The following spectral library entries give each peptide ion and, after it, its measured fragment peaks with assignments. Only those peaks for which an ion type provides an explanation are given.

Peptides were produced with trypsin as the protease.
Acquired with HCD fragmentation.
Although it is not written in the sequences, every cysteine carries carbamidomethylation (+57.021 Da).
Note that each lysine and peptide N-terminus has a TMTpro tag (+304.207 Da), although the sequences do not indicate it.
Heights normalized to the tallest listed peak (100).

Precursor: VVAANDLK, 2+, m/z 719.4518
305.215   52.3 cleaved tag
376.288   44.8 a1
404.283   100.0 b1
451.320   71.4 y1
475.357   6.2 a2
503.352   54.9 b2
546.395   3.9 a3
564.405   62.0 y2
574.389   45.9 b3
645.426   23.3 b4
679.432   22.2 y3
710.446   4.3 precursor-H2O²⁺
710.934   6.2 precursor-NH3²⁺
759.470   13.1 b5
793.474   19.0 y4
864.512   20.4 y5
874.496   54.8 b6
935.549   27.2 y6
987.581   16.0 b7
1034.617   27.1 y7
Probability: 0.99

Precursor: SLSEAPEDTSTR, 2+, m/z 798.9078
112.087   4.0 Imm-R-NH3
158.093   4.9 y1-NH3
175.119   22.1 y1
227.103   3.7 internal PE
259.140   5.3 y2-NH3
276.167   4.0 y2
305.215   6.6 cleaved tag
342.130   10.4 internal PED
363.199   5.4 y3
364.251   4.7 a1
392.247   21.2 b1
443.177   4.8 internal PEDT
446.236   4.9 y4-H2O
447.219   2.8 y4-NH3
464.247   100.0 y4
477.336   4.6 a2
487.320   2.5 b2-H2O
505.331   13.6 b2
562.246   2.9 y5-NH3
579.274   17.6 y5
592.363   9.5 b3
693.412   4.9 a4
721.405   27.1 b4
764.449   3.5 a5
788.342   7.4 y7-NH3
789.901   9.7 precursor-H2O²⁺
792.443   33.8 b5
805.369   19.8 y7
876.406   34.6 y8
1005.449   5.6 y9
1018.540   4.9 b7
1092.481   13.9 y10
1133.566   13.6 b8
1205.564   11.5 y11
Probability: 0.99

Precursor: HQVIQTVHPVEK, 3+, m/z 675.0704
101.071   6.2 Imm-Q
110.072   100.0 Imm-H
169.134   13.9 internal PV-CO
197.129   8.3 internal PV
235.119   7.8 internal HP
285.670   29.1 b2²⁺
305.215   28.1 cleaved tag
335.204   35.2 b3²⁺
388.746   6.4 y4²⁺
391.746   15.2 b4²⁺
414.278   6.6 a1
442.274   22.5 b1
448.270   12.3 y5-H2O²⁺
451.320   52.1 y1
455.776   18.4 b5²⁺
497.294   47.5 b6-H2O²⁺
506.300   6.7 b6²⁺
562.353   5.4 y2-H2O
570.332   24.9 b2
580.363   39.5 y2
641.406   6.9 a3
669.402   33.4 b3
679.432   17.1 y3
776.484   89.8 y4
782.486   26.9 b4
895.533   8.2 y5-H2O
910.544   12.0 b5
913.544   8.4 y5
993.581   15.8 b6-H2O
1011.591   9.0 b6
1092.655   9.4 b7-H2O
1110.663   7.2 b7
Probability: 0.99